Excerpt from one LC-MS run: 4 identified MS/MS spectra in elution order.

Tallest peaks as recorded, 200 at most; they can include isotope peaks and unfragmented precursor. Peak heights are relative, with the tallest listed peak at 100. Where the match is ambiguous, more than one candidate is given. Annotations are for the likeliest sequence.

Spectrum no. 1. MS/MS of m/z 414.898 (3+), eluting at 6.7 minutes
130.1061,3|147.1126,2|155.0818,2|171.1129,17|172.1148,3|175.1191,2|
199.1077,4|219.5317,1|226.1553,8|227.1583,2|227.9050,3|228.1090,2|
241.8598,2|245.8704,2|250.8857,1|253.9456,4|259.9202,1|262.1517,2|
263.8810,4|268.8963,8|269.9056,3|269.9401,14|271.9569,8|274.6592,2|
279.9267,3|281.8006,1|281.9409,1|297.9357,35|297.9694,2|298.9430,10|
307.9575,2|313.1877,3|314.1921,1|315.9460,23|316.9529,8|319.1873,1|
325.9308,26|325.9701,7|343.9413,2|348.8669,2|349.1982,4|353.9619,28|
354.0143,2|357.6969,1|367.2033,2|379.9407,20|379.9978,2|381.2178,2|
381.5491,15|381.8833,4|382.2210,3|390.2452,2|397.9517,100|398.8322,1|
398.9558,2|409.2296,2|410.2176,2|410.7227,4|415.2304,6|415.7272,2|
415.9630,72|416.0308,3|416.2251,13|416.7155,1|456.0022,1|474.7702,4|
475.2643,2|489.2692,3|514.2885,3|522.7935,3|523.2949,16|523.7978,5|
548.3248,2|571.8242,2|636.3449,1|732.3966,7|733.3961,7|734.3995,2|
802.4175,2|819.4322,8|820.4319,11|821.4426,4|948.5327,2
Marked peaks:
  175.1191 y(1)
  262.1517 y(2)
  390.2452 y(3)
  274.6592 y(5)^2
  732.3966 y(7)
  819.4322 y(8)
  410.2176 y(8)^2
  522.7935 y(10)^2
  348.8669 y(10)^3
  381.2178 y(11)^3
  199.1077 b(2)
  357.6969 y(7)-H2O^2
  802.4175 y(8)-NH3
  514.2885 y(10)-NH3^2
  171.1129 a(2)
  409.2296 precursor-NH3^3
  172.1148 a(2)+i
Suggested sequence: TPPKSPSSAKSR, probability 0.90
Order not fixed by the main ion series: P3-K4, P6-S7, S8-A9

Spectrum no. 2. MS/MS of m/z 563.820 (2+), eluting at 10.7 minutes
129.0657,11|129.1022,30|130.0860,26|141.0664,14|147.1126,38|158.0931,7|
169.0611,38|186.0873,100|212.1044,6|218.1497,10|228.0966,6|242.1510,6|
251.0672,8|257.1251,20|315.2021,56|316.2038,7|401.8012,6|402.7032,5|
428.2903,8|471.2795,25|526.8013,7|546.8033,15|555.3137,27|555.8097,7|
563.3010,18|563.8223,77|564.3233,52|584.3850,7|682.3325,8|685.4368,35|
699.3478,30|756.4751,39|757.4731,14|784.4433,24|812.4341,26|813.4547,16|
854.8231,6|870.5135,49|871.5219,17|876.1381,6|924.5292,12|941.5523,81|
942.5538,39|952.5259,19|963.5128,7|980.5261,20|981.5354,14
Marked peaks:
  147.1126 y(1)
  218.1497 y(2)
  315.2021 y(3)
  428.2903 y(4)
  584.3850 y(5)
  685.4368 y(6)
  756.4751 y(7)
  870.5135 y(8)
  941.5523 y(9)
  471.2795 y(9)^2
  186.0873 b(2)
  257.1251 b(3)
  699.3478 b(7)
  812.4341 b(8)
  980.5261 b(10)
  129.1022 y(1)-H2O
  130.0860 y(1)-NH3
  924.5292 y(9)-NH3
  169.0611 b(2)-NH3
  682.3325 b(7)-NH3
  158.0931 a(2)
  784.4433 a(8)
  952.5259 a(10)
  563.8223 precursor^2
  316.2038 y(3)+i
  564.3233 precursor^2+i
  757.4731 y(7)+i
  871.5219 y(8)+i
  942.5538 y(9)+i
  981.5354 b(10)+i
Suggested sequence: GQANATRIPAK, probability 0.99
Order not fixed by the main ion series: G1-Q2

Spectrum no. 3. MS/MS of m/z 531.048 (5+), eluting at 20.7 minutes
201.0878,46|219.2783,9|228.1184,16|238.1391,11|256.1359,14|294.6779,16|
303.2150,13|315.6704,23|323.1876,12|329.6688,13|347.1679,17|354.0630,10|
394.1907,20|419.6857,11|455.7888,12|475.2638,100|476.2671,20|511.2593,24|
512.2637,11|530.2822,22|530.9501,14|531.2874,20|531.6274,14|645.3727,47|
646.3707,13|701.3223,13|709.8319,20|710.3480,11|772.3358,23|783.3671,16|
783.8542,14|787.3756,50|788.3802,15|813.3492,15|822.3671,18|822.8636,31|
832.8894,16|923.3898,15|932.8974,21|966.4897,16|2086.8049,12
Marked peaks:
  303.2150 y(2)
  475.2638 y(4)
  238.1391 y(4)^2
  294.6779 y(5)^2
  645.3727 y(6)
  323.1876 y(6)^2
  966.4897 y(9)
  709.8319 y(13)^2
  783.3671 y(14)^2
  832.8894 y(15)^2
  201.0878 b(2)
  701.3223 y(13)-NH3^2
  347.1679 b(6)-H2O^2
  787.3756 int PRQEFE
  476.2671 y(4)+i
  646.3707 y(6)+i
  788.3802 int PRQEFE+i
Suggested sequence: AEPRQEFEVM(+15.99)EDHAGTYGLGDRK, probability 0.90
Order not fixed by the main ion series: A1-E2, P3-E8, E11-A14, G15-Y17, G20-D21, R22-K23

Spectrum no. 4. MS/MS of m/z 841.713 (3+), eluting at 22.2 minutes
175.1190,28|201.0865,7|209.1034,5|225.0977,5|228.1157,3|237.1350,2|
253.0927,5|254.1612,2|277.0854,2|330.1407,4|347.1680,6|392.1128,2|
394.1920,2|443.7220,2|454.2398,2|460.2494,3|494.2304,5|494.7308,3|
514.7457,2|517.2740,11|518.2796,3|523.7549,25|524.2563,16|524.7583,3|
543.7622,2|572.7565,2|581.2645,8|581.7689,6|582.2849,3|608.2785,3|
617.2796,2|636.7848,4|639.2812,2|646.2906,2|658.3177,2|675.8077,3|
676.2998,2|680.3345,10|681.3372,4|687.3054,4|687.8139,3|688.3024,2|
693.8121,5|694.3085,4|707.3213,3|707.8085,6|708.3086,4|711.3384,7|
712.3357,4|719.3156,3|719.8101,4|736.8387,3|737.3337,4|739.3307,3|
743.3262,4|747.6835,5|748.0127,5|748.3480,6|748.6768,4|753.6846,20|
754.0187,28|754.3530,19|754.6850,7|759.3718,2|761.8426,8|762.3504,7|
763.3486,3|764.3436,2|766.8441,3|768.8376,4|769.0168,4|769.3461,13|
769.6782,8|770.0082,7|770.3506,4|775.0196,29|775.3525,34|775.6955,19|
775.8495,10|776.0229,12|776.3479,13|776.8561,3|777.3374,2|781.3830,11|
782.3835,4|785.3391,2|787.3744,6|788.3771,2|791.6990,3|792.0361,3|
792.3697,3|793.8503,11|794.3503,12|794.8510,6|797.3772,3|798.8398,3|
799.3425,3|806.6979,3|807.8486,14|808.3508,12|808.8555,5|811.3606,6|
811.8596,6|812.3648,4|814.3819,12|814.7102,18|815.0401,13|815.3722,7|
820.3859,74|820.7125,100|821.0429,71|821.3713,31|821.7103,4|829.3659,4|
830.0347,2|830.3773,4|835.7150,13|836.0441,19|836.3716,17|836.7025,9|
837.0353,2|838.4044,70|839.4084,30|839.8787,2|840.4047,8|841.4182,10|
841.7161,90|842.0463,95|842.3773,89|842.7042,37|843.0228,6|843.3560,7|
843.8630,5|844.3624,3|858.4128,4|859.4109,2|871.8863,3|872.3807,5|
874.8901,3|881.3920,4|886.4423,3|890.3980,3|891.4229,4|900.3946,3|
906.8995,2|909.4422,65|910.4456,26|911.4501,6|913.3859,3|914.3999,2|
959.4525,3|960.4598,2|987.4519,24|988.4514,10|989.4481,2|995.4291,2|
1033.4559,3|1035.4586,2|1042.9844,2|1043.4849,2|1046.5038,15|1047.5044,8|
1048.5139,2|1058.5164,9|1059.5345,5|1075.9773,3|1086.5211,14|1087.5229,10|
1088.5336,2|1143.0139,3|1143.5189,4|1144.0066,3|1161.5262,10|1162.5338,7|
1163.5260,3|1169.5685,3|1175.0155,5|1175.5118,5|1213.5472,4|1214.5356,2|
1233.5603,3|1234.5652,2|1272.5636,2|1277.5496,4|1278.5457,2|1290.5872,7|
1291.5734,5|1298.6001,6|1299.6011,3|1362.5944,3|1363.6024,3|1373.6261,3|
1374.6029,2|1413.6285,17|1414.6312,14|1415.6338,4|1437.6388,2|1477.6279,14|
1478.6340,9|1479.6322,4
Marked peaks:
  175.1190 y(1)
  347.1680 y(3)
  460.2494 y(4)
  517.2740 y(5)
  680.3345 y(6)
  781.3830 y(7)
  838.4044 y(8)
  909.4422 y(9)
  1046.5038 y(10)
  523.7549 y(10)^2
  1161.5262 y(11)
  581.2645 y(11)^2
  1290.5872 y(12)
  719.3156 y(13)^2
  768.8376 y(14)^2
  906.8995 y(16)^2
  1035.4586 y(18)^2
  775.0196 y(20)^3
  201.0865 b(2)
  454.2398 b(4)
  711.3384 b(6)
  858.4128 b(7)
  987.4519 b(8)
  494.2304 b(8)^2
  1086.5211 b(9)
  543.7622 b(9)^2
  1233.5603 b(10)
  617.2796 b(10)^2
  1362.5944 b(11)
  1477.6279 b(12)
  807.8486 b(13)^2
  871.8863 b(15)^2
  1175.0155 b(21)^2
  330.1407 y(3)-NH3
  820.3859 y(8)-H2O
  891.4229 y(9)-H2O
  514.7457 y(10)-H2O^2
  572.7565 y(11)-NH3^2
  1272.5636 y(12)-H2O
  636.7848 y(12)-H2O^2
  687.3054 y(13)-CH4SO^2
  736.8387 y(14)-CH4SO^2
  608.2785 b(10)-H2O^2
  1298.6001 b(11)-CH4SO
  1413.6285 b(12)-CH4SO
  798.8398 b(13)-H2O^2
  799.3425 b(13)-NH3^2
  913.3859 b(16)-H2O^2
  995.4291 b(17)-NH3^2
  959.4525 a(8)
  835.7150 precursor-H2O^3
  841.7161 precursor^3
  209.1034 int HA
  225.0977 int DH-CO
  253.0927 int DH
  254.1612 int PR
  277.0854 int M(+15.99)E
  392.1128 int M(+15.99)ED
  787.3744 int PRQEFE
  494.7308 b(8)^2+i
  518.2796 y(5)+i
  524.2563 y(10)^2+i
  524.7583 y(10)^2+2i
  581.7689 y(11)^2+i
  681.3372 y(6)+i
  712.3357 b(6)+i
  737.3337 y(14)-CH4SO^2+i
  775.3525 y(20)^3+i
  782.3835 y(7)+i
  788.3771 int PRQEFE+i
  808.3508 b(13)^2+i
  808.8555 b(13)^2+2i
  836.0441 precursor-H2O^3+i
  836.3716 precursor-H2O^3+2i
  836.7025 precursor-H2O^3+3i
  839.4084 y(8)+i
  840.4047 y(8)+2i
  842.0463 precursor^3+i
  842.3773 precursor^3+2i
  842.7042 precursor^3+3i
  859.4109 b(7)+i
  872.3807 b(15)^2+i
  910.4456 y(9)+i
  911.4501 y(9)+2i
  960.4598 a(8)+i
  988.4514 b(8)+i
  989.4481 b(8)+2i
  1047.5044 y(10)+i
  1048.5139 y(10)+2i
  1087.5229 b(9)+i
  1088.5336 b(9)+2i
  1162.5338 y(11)+i
  1175.5118 b(21)^2+i
  1234.5652 b(10)+i
  1299.6011 b(11)-CH4SO+i
  1363.6024 b(11)+i
  1414.6312 b(12)-CH4SO+i
  1415.6338 b(12)-CH4SO+2i
  1478.6340 b(12)+i
  1479.6322 b(12)+2i
Suggested sequence: AEPRQEFEVM(+15.99)EDHAGTYGLGDR, probability 0.99
Order not fixed by the main ion series: A1-E2, P3-R4, Q5-E6, G20-D21

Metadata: Species sampled: Homo sapiens. The study asks how tau filament core structure and phosphorylation of the disordered fuzzy coat affect tau seeding in primary neurons and mice. For the proteomics part, tau was phosphorylated in vitro with single kinases (CK1 delta, GSK3 beta, SAPK4) or a combination of all three. Excised gel bands were analysed by LC-MS/MS to map phosphorylation sites against untreated tau, with one run per treatment. Experimental condition: treatment: CK1 delta kinase. Proteolysis was carried out with trypsin. MS2 spectra: HCD, acquired on Orbitrap Exploris 480.